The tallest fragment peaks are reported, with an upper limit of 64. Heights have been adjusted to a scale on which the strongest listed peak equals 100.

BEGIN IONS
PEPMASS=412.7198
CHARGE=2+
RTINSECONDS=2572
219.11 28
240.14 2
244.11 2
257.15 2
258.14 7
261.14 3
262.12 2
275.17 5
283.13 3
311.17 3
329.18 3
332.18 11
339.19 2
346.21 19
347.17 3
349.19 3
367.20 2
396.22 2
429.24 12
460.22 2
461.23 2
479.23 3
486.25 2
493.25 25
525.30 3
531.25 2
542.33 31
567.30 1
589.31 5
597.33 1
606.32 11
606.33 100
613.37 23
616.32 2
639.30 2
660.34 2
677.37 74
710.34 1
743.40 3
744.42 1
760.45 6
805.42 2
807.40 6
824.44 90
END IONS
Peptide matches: {"FALM(+15.99)AQK": 0.99}
PTMs: oxidation on M4; Chemical formula: C37H61N9O10S; Precursor error: -1.4 ppm; Explained intensity: 82%; Bond coverage: 5 of 6; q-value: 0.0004; Protein match: Complex I assembly factor ACAD9, mitochondrial (acad9.S, Q6DDF2); Residues the ladder does not order: Q6-K7
Matched peaks:
| m/z | ion |
|---|---|
| 219.11 | b2 |
| 258.14 | y2-NH3 |
| 275.17 | y2 |
| 329.18 | y3-NH3 |
| 339.19 | y6(2+) |
| 346.21 | y3 |
| 461.23 | b4-H2O |
| 479.23 | b4 |
| 493.25 | y4 |
| 542.33 | y5-CH4SO |
| 589.31 | y5-NH3 |
| 606.33 | y5 |
| 613.37 | y6-CH4SO |
| 660.34 | y6-NH3 |
| 677.37 | y6 |
| 824.44 | precursor |

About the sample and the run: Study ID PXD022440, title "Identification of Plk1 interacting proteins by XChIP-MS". The sample was taken from Xenopus laevis. Conditions of this sample: material: chromatin immunoprecipitate from sperm nuclei replicated in egg extract; extract: formaldehyde cross-linked chromatin immunoprecipitation, in-gel tryptic digest. Protein cleavage by trypsin. Source instrument: TripleTOF 4600.